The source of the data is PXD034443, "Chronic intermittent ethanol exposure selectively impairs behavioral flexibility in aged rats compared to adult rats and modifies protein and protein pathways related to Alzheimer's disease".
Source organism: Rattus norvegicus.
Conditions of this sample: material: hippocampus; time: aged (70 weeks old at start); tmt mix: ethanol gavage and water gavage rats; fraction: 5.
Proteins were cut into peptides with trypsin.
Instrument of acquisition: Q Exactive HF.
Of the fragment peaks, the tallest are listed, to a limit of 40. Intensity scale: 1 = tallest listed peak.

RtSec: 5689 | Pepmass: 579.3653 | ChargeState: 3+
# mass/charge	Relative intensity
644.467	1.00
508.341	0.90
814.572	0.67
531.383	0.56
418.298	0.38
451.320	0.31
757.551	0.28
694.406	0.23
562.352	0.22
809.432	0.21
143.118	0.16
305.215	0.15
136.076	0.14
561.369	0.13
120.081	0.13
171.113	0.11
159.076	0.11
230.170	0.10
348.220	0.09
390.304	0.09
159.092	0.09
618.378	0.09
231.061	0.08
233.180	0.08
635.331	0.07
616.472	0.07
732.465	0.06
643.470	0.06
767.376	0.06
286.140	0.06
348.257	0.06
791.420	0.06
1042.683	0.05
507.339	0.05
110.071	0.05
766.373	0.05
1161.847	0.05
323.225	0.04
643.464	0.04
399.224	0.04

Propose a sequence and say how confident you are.
[TMTpro]-ILLLGLDN[Deamidated]AGK[TMTpro]
Certainty: very likely, 95%
Alternative assignments: [TMTpro]-ILILGLDN[Deamidated]AGK[TMTpro], long shot, 5%
The sequence fits with Ile and with Leu.

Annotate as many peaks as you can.
b3 (644.467), y2 (508.341), b5 (814.572), b2 (531.383), b1 (418.298), y1 (451.320), b4 (757.551), y4 (694.406), y3-NH3 (562.352), y5 (809.432), internal-LG-CO (143.118), whole tag (305.215), y3-H2O (561.369), internal-LG (171.113), a1 (390.304), internal-DN[Deamidated] (231.061), a3 (616.472), internal-GLD (286.140), y5-H2O (791.420), b7 (1042.683), internal-LGLD (399.224)

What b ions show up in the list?
b1, b2, b3, b4, b5 and b7.

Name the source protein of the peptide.
ADP-ribosylation factor-like protein 3 (Arl3, P37996), residues 20 to 30; the same sequence is also encoded elsewhere (other genes: 1).

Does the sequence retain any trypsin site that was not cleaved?
Zero.